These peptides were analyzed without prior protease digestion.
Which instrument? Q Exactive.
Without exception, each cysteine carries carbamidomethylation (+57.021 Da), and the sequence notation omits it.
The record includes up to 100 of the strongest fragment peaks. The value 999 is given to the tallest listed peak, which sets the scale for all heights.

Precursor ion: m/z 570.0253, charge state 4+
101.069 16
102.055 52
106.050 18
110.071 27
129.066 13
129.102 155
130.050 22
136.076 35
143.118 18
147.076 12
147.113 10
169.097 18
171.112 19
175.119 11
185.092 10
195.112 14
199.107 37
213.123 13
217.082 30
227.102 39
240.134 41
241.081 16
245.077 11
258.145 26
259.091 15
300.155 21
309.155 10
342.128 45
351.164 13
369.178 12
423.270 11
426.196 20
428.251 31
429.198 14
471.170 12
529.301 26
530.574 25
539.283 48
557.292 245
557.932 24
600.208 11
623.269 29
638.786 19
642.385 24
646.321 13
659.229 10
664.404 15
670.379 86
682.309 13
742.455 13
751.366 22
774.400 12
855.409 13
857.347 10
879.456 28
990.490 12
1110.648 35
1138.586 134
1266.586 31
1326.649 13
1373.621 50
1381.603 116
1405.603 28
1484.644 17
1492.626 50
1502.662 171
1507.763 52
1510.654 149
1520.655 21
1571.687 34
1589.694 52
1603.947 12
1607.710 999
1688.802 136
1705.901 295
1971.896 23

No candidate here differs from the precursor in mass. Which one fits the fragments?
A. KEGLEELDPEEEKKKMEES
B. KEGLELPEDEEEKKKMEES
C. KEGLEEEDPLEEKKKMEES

The peptide is KEGLELPEDEEEKKKMEES (B). Count of matched b and y ions: 8 for A, 12 for B and 7 for C.

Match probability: 0.99
Peak assignments:
* 1607.710 = y(13)
* 557.292 = b(5)
* 1510.654 = y(12)
* 1381.603 = y(11)
* 670.379 = b(6)
* 102.055 = Imm-E
* 1589.694 = y(13)-H2O
* 539.283 = b(5)-H2O
* 342.128 = int. PED
* 240.134 = b(2)-H2O
* 227.102 = int. PE
* 199.107 = int. PE-CO
* 428.251 = b(4)
* 1266.586 = y(10)
* 217.082 = y(2)-H2O
* 623.269 = y(5)
* 879.456 = y(7)
* 258.145 = b(2)
* 529.301 = a(5)
* 642.385 = a(6)
* 751.366 = y(6)
* 300.155 = int. EGL
* 171.112 = int. GL
* 143.118 = int. GL-CO
* 106.050 = y(1)
* 241.081 = int. EE-H2O
* 259.091 = int. EE
* 429.198 = int. EGLE
* 682.309 = y(11)-H2O 2+
* 471.170 = int. PEDE
* 990.490 = y(8)-H2O
* 245.077 = int. ED